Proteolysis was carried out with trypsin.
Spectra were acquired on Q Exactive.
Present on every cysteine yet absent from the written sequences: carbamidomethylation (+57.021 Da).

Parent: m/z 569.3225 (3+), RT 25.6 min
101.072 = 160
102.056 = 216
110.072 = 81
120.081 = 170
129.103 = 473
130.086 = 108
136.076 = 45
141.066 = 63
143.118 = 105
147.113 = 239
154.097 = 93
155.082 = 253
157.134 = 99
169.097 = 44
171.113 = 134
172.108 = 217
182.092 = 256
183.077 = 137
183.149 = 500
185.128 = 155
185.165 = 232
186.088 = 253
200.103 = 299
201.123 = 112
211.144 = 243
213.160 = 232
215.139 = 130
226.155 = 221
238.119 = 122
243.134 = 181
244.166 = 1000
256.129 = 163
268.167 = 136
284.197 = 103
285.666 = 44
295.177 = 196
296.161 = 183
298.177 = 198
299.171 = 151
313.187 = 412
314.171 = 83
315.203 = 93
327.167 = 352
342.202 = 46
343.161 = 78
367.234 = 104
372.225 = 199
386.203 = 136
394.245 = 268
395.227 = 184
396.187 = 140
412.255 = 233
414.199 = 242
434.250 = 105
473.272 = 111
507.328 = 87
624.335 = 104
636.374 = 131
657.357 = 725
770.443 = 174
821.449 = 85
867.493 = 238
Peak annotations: 147.11 y1; 244.17 y2; 315.20 y3; 372.23 y4; 473.27 y5; 285.67 y6 2+; 657.36 y7; 770.44 y8; 867.49 y9; 434.25 y9 2+; 200.10 b2; 313.19 b3; 412.26 b4; 129.10 y1-H2O; 130.09 y1-NH3; 226.16 y2-H2O; 298.18 y3-NH3; 182.09 b2-H2O; 183.08 b2-NH3; 295.18 b3-H2O; 296.16 b3-NH3; 394.25 b4-H2O; 395.23 b4-NH3; 507.33 b5-H2O; 636.37 b6-H2O; 821.45 b8-H2O; 101.07 a1; 172.11 a2; 157.13 int AI-CO; 169.10 int AP; 183.15 int PL-CO; 185.13 int AI; 185.17 int IV-CO; 186.09 int AN; 201.12 int LS; 211.14 int PL; 213.16 int IV; 215.14 int LE-CO; 238.12 int PTG-H2O; 243.13 int LE; 256.13 int PTG; 284.20 int AIV; 314.17 int LEA; 327.17 int PTGA; 342.20 int VLE; 343.16 int SPTG; 102.06 immonium E
Peptide: QAIVLEANPLSPTGAPK
Match confidence: 99%
Modifications: none; Elemental formula: C76H128N20O24; Theoretical neutral mass: 1704.9410 Da; Backbone bonds with an ion: 12 of 16